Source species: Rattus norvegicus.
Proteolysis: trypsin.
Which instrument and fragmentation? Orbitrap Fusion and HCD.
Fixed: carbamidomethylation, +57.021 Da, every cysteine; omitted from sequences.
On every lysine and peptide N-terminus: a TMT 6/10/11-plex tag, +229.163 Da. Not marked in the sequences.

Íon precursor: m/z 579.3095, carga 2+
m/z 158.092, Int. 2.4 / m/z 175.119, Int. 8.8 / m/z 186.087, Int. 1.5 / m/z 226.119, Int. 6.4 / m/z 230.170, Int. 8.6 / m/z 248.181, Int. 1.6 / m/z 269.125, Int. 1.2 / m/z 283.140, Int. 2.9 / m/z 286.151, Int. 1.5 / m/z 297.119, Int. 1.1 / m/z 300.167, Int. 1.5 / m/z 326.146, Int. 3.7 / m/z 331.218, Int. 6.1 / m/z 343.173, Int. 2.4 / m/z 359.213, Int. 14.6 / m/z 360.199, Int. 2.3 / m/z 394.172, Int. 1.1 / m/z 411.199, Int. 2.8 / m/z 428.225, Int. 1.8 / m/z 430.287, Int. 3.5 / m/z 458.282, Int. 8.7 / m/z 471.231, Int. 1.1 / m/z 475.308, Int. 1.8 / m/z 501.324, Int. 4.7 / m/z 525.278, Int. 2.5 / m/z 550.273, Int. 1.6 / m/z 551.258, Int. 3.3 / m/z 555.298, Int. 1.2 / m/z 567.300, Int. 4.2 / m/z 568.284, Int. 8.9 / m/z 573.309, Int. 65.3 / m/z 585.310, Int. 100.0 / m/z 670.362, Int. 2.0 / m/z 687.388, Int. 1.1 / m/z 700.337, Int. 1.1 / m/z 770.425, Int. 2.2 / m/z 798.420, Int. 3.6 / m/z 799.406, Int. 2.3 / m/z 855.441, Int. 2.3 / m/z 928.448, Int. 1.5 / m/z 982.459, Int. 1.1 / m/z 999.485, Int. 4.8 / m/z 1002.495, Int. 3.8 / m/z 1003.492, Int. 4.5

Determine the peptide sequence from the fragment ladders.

Precursor m/z 579.3095, charge 2+, neutral mass 1156.604 Da.

The y ladder begins at 19.018 (water plus a proton) and is read from the C-terminus:
y1 175.119: +156.101 = R
y3 360.199: +185.080 = a gap that fits A + N, or G + Q (order open)
y5 585.310: +225.111 = a gap that fits P + Q (order open)
y6 700.337: +115.027 = D
y7 799.406: +99.069 = V
Remainder from the last y ion to MH+: 358.21 = E with the terminal +229.16

b ions, from the N-terminus, starting at a proton (1.007):
b1 359.213: +358.206 = E with the terminal +229.16
b2 458.282: +99.069 = V
b3 573.309: +115.027 = D
b4 670.362: +97.053 = P
b5 798.420: +128.058 = Q
b6 855.441: +57.021 = G
Interval from the last b ion to the full peptide (MH+ less H2O): 284.16 = a gap that fits Q + R (order open)

Given the precursor mass, the b ion at 855.441 and the y ion at 175.119 break bonds that are 128.06 apart: Q

The peptide assignment is EVDPQGQR, for which the calculated mass is 1156.604 Da.

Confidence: 0.99
Annotation:
| m/z | ion |
|---|---|
| 175.119 | y1 |
| 360.199 | y3 |
| 585.310 | y5 |
| 700.337 | y6 |
| 799.406 | y7 |
| 359.213 | b1 |
| 458.282 | b2 |
| 573.309 | b3 |
| 670.362 | b4 |
| 798.420 | b5 |
| 855.441 | b6 |
| 158.092 | y1-NH3 |
| 286.151 | y2-NH3 |
| 343.173 | y3-NH3 |
| 471.231 | y4-NH3 |
| 568.284 | y5-NH3 |
| 555.298 | b3-H2O |
| 331.218 | a1 |
| 430.287 | a2 |
| 770.425 | a5 |
| 186.087 | internal-QG |
| 226.119 | internal-PQ |
| 283.140 | internal-PQG |
| 411.199 | internal-PQGQ |
| 230.170 | tag ion |